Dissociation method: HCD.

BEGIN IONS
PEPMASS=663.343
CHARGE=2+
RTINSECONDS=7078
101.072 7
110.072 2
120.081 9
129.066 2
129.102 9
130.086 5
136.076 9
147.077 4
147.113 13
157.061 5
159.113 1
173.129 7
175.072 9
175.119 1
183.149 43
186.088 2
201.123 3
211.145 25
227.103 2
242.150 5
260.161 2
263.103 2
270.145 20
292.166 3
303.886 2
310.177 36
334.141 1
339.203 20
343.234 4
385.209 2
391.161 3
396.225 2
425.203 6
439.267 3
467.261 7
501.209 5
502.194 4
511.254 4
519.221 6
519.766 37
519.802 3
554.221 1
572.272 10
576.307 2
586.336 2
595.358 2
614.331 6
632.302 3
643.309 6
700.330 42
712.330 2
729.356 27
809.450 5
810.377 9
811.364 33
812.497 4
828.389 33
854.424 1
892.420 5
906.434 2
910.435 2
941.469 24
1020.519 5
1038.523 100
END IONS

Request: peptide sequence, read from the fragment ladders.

The precursor, m/z 663.343 with charge state 2+, has neutral mass 1324.671 Da.

y ladder, read from the C-terminal end, beginning with water plus a proton (19.018):
y1 147.113: +128.095 = K
y2 310.177: +163.064 = Y
y3 425.203: +115.026 = a gap consistent with D
y4 572.272: +147.069 = F
y5 643.309: +71.037 = A
y6 700.330: +57.021 = G
y7 828.389: +128.059 = Q
y8 941.469: +113.080 = L/I
y9 1038.523: +97.054 = P
End of the y ladder to MH+: 287.16 = tentatively M + R, order unknown

From a start of one proton (1.007), the b ions read from the N-terminal end:
b2 175.072: +174.065 = a gap consistent with S + S
b4 385.209: +210.137 = tentatively L/I + P, order unknown

The complement of y 1038.523 lies 113.09 from b 175.072: L/I

That gives [gap 174.065]LPLQGAF[gap 115.026]YK; these steps do not settle the rest. Any L could be I.

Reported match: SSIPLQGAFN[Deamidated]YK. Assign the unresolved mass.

SS accounts for the 174.065 gap (calc. 174.064).
N[Deamidated] accounts for the 115.026 gap (calc. 115.027).
The whole peptide comes to 1324.666 Da, against 1324.671 measured.

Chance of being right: 99%
Ion assignments: 101.072 (immonium Q), 120.081 (immonium F), 129.066 (int(GA)), 129.102 (y1-H2O), 130.086 (y1-NH3), 136.076 (immonium Y), 147.077 (a2), 147.113 (y1), 157.061 (b2-H2O), 173.129 (int(SI-CO)), 175.072 (b2), 183.149 (int(IP-CO)), 186.088 (int(QG)), 201.123 (int(SI)), 211.145 (int(IP)), 242.150 (int(LQ)), 260.161 (a3), 263.103 (int(FN[Deamidated])), 270.145 (b3-H2O), 292.166 (y2-H2O), 310.177 (y2), 334.141 (int(AFN[Deamidated])), 339.203 (int(PLQ)), 385.209 (b4), 391.161 (int(GAFN[Deamidated])), 396.225 (int(PLQG)), 425.203 (y3), 467.261 (int(PLQGA)), 511.254 (y9-NH3^2+), 519.766 (y9^2+), 572.272 (y4), 576.307 (y10^2+), 614.331 (int(PLQGAF)), 643.309 (y5), 700.330 (y6), 811.364 (y7-NH3), 828.389 (y7), 941.469 (y8), 1038.523 (y9)